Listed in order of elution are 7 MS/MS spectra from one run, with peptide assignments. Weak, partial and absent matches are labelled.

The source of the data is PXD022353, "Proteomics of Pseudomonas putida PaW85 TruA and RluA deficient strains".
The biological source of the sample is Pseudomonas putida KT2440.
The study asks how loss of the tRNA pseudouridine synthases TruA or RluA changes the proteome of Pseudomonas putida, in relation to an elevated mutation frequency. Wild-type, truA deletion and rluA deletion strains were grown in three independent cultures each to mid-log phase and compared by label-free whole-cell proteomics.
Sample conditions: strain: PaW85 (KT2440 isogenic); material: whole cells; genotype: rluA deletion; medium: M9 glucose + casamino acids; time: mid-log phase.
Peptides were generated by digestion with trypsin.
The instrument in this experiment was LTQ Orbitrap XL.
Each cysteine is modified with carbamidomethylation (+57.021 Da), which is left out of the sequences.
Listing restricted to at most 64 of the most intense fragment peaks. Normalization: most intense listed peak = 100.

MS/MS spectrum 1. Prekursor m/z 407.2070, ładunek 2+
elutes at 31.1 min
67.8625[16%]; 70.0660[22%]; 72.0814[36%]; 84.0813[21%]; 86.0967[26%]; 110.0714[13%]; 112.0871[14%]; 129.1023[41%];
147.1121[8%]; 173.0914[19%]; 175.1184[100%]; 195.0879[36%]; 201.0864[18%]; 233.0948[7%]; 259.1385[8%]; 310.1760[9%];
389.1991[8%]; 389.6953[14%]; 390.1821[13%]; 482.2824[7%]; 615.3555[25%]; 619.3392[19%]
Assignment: unknown

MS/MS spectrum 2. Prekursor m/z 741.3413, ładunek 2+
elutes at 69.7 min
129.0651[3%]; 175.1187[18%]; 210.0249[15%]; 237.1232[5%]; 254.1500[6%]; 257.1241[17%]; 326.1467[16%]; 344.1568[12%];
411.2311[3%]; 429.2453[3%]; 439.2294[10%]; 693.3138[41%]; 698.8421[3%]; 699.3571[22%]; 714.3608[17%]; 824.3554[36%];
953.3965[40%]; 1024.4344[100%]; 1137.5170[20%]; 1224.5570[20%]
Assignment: none found

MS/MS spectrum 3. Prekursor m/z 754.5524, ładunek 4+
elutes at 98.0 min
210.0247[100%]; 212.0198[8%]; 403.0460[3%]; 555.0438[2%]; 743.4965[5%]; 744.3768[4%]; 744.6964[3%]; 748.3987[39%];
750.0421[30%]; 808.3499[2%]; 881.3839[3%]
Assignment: not identified

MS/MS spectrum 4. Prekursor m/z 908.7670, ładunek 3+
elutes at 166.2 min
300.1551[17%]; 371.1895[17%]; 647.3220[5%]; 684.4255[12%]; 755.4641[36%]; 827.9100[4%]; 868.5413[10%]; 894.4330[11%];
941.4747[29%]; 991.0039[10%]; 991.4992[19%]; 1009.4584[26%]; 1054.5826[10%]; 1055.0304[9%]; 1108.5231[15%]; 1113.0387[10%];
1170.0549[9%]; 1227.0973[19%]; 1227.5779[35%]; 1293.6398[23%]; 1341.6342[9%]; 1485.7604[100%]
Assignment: unknown

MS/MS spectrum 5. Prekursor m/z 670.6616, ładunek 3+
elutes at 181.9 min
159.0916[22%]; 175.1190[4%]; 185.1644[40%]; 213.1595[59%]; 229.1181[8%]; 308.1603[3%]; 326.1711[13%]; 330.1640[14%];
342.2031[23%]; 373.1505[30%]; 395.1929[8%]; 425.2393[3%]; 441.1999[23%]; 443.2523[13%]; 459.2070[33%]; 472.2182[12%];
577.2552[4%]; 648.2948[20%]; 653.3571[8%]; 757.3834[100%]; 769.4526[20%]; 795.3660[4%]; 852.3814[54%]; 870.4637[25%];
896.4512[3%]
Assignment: unassigned

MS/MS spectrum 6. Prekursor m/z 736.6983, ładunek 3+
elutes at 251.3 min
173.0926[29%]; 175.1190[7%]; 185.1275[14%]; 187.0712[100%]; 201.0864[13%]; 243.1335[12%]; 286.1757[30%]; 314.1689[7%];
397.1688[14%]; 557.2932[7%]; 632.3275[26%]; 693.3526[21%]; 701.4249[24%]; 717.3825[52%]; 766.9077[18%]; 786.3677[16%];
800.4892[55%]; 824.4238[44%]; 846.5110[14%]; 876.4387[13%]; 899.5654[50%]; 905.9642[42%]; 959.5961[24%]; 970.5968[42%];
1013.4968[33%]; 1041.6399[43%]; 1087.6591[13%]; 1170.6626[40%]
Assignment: not identified

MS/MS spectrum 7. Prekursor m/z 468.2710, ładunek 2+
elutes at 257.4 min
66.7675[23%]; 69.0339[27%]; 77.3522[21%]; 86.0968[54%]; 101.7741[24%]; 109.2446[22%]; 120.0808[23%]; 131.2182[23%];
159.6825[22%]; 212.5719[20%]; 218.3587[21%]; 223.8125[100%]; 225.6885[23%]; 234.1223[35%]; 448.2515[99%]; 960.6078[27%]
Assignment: no confident match